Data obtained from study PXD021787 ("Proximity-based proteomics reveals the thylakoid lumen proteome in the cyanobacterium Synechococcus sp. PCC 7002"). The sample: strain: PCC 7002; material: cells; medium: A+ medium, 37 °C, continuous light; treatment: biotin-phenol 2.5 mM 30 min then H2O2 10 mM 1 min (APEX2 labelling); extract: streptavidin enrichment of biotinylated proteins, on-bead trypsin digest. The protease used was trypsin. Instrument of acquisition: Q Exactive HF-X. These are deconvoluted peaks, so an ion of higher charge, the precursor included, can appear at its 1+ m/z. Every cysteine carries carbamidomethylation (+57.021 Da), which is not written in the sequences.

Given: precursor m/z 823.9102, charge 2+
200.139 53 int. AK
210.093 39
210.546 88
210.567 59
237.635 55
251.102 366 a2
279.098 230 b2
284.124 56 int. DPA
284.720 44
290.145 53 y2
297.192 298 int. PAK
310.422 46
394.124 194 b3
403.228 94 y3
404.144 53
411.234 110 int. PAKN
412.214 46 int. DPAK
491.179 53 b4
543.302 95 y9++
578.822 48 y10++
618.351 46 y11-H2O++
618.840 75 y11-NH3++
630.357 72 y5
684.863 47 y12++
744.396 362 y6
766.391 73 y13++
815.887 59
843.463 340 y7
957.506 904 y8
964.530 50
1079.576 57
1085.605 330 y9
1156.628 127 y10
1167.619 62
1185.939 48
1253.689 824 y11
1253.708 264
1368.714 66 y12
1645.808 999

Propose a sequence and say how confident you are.
DYDPAKNVNNLLDR (prob. 99%)